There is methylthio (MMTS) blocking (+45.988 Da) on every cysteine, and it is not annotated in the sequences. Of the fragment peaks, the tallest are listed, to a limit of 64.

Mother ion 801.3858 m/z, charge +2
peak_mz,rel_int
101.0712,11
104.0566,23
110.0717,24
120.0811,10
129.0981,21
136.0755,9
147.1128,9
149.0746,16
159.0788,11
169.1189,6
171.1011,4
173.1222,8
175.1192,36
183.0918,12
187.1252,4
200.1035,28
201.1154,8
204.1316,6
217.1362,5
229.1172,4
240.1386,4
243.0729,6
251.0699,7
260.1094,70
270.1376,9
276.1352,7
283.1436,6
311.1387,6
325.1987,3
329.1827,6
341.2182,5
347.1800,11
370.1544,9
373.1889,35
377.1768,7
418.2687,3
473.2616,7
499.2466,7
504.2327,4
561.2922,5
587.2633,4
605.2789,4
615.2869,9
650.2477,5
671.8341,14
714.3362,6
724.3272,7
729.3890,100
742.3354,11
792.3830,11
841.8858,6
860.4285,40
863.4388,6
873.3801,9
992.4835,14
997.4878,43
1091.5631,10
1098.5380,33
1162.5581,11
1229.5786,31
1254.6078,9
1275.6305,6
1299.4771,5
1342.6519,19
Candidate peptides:
- MQIMTHMPAAISDR | 0.99
PTMs: none | Molecular formula: C66H112N20O20S3 | Calculated monoisotopic mass: 1600.7524 Da | Error: +2.9 ppm | Bond coverage: 9 of 13 | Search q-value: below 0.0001 | Order not shown by the fragments: M1-Q2, P8-A9, A10-I11, S12-D13
Ion assignments:
| m/z | ion |
|---|---|
| 729.3890 | y7 |
| 260.1094 | b2 |
| 997.4878 | y9 |
| 860.4285 | y8 |
| 175.1192 | y1 |
| 373.1889 | b3 |
| 1098.5380 | y10 |
| 1229.5786 | y11 |
| 110.0717 | immonium H |
| 1342.6519 | y12 |
| 671.8341 | y12^2 |
| 742.3354 | b6 |
| 101.0712 | immonium Q |
| 792.3830 | precursor-18^2 |
| 370.1544 | MTH internal |
| 873.3801 | b7 |
| 615.2869 | y11^2 |
| 377.1768 | y3 |
| 499.2466 | y9^2 |
| 724.3272 | b6-18 |
| 714.3362 | b13^2 |
| 561.2922 | y5 |
| 587.2633 | b5-18 |
| 605.2789 | b5 |
| 504.2327 | b4 |

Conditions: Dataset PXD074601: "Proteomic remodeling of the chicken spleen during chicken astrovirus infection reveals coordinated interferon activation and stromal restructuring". Material from Gallus gallus was analysed. Sample details: strain: specific-pathogen-free White Leghorn; material: spleen; time: 4 days post-infection. enzyme=trypsin. These spectra were measured on Q Exactive.